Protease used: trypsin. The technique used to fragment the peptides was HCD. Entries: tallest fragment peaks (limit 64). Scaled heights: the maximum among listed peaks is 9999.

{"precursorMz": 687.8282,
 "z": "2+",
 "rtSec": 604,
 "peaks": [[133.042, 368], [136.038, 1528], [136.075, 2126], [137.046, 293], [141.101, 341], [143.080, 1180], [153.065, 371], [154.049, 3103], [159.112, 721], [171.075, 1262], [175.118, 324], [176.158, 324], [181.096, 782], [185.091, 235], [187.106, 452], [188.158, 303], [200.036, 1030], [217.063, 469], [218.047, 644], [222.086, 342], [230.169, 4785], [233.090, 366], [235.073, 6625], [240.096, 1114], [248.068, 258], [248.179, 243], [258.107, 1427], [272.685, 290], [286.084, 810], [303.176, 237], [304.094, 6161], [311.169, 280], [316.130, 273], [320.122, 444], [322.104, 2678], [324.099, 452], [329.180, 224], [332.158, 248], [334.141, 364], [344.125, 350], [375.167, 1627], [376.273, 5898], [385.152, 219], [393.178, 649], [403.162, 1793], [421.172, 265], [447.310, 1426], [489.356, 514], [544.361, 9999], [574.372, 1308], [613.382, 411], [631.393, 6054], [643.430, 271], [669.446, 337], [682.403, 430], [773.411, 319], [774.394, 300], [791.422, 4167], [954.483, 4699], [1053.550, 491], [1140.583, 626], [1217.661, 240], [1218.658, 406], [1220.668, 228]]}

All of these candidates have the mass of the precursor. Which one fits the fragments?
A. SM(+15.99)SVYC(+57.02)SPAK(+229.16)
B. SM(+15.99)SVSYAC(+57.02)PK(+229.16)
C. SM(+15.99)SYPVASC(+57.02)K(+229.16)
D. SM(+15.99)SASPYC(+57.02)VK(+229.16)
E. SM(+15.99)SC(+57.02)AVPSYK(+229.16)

SM(+15.99)SVYC(+57.02)SPAK(+229.16), listed as A.

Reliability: very strong
Explained peaks: 133.042: imm C(cam), 136.075: imm Y, 159.112: SV-CO internal, 171.075: b2-CH4SO, 185.091: SP internal, 187.106: SV internal, 217.063: b2-H2O, 230.169: whole tag, 235.073: b2, 248.068: C(+57.02)S internal, 258.107: b3-CH4SO, 304.094: b3-H2O, 316.130: M(+15.99)SV-H2O internal, 322.104: b3, 324.099: YC(+57.02) internal, 334.141: M(+15.99)SV internal, 376.273: y1, 393.178: a4, 403.162: b4-H2O, 421.172: b4, 447.310: y2, 544.361: y3, 613.382: y4-H2O, 631.393: y4, 773.411: y5-H2O, 774.394: y5-NH3, 791.422: y5, 954.483: y6, 1053.550: y7, 1140.583: y8